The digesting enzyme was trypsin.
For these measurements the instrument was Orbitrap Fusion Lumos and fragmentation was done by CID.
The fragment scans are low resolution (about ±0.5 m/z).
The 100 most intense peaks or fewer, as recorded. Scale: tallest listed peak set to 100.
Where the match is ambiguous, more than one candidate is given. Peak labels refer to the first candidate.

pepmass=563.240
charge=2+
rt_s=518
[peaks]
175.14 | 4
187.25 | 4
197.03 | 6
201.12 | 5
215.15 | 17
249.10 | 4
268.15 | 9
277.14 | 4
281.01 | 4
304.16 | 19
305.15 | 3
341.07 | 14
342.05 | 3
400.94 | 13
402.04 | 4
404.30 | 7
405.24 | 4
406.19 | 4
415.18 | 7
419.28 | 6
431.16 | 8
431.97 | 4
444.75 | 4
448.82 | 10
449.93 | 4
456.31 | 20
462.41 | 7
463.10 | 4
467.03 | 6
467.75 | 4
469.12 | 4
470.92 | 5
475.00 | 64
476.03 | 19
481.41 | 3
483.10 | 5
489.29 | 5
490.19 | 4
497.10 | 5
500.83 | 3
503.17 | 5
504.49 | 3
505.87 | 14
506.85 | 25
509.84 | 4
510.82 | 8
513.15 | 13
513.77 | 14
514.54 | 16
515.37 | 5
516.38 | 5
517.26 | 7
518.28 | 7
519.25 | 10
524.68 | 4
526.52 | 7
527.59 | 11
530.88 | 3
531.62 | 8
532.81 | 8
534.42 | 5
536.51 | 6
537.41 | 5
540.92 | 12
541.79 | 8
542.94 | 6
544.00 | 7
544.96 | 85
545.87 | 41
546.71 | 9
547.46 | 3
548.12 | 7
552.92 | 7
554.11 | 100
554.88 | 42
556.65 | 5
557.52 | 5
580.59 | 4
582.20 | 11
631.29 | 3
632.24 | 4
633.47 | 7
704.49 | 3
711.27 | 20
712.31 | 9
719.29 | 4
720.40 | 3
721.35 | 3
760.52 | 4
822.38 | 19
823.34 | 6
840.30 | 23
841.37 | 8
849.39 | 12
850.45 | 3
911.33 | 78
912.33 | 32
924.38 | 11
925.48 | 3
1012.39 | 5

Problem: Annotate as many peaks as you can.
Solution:
- 554.11: p-H2O(2+)
- 911.33: y(7)
- 912.33: y(7) 13C
- 506.85: y(8)(2+)
- 840.30: y(6)
- 456.31: y(7)(2+)
- 711.27: y(5)
- 304.16: y(2)
- 822.38: b(7)
- 215.15: b(2)
- 582.20: y(4)
- 268.15: b(3)-H2O
- 712.31: y(5) 13C
- 841.37: y(6) 13C
- 415.18: b(4)
- 419.28: y(3)
- 1012.39: y(8)
- 175.14: y(1)

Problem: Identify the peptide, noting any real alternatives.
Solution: LTAEEM[Dioxidation]DER, highly likely

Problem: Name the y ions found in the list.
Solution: y1, y2, y3, y4, y5, y6, y7 and y8.